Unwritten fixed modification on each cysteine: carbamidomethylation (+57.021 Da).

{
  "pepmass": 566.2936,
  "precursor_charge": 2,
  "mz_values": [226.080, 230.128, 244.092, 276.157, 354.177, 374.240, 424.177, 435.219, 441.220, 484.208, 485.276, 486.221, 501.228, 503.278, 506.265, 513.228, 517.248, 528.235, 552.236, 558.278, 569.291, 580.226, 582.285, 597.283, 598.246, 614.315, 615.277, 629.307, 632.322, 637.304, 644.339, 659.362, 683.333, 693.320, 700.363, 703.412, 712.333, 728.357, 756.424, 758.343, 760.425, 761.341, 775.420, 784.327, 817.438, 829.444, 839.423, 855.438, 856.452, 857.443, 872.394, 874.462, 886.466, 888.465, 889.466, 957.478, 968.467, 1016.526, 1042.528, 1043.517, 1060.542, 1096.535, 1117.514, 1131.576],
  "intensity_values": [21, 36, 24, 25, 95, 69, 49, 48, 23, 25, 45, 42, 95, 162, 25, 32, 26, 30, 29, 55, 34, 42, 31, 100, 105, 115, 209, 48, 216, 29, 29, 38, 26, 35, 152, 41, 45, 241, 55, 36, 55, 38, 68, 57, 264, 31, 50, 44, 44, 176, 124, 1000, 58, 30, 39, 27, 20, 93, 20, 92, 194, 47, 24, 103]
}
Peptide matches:
* AWGGKEENLK: 99%
PTMs: none
Formula: C50H78N14O16
Error: +0.6 ppm
Matched intensity: 56%
Protein match: Fructose-bisphosphate aldolase (Aldoart1, A6ZI46)
Location: 368-377
Protein's organism: Mus musculus
Precursor neutral mass: 1130.573 Da
Order not fixed by the main ion series: L9-K10
Fragment assignments:
mz,ion
226.080,internal EN-H2O
230.128,a2+
244.092,internal EN
374.240,y3+
485.276,y4-H2O+
486.221,internal EENL
501.228,internal KEEN
503.278,y4+
614.315,y5-H2O+
629.307,b6+
632.322,y5+
758.343,b7+
760.425,y6+
817.438,y7+
856.452,y8-H2O+
857.443,y8-NH3+
872.394,b8+
874.462,y8+
1042.528,y9-H2O+
1043.517,y9-NH3+
1060.542,y9+
1131.576,precursor+

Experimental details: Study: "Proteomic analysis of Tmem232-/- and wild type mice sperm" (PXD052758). The specimen is from Mus musculus. Experimental condition: material: sperm from caudal epididymis; time: 8 weeks old; multiplexed genotypes: Tmem232 knockout and wild type. The peptides come from proteins digested with trypsin. Instrument = timsTOF Pro. Fragment m/z values are singly charged equivalents where a charge could be assigned, and as recorded otherwise.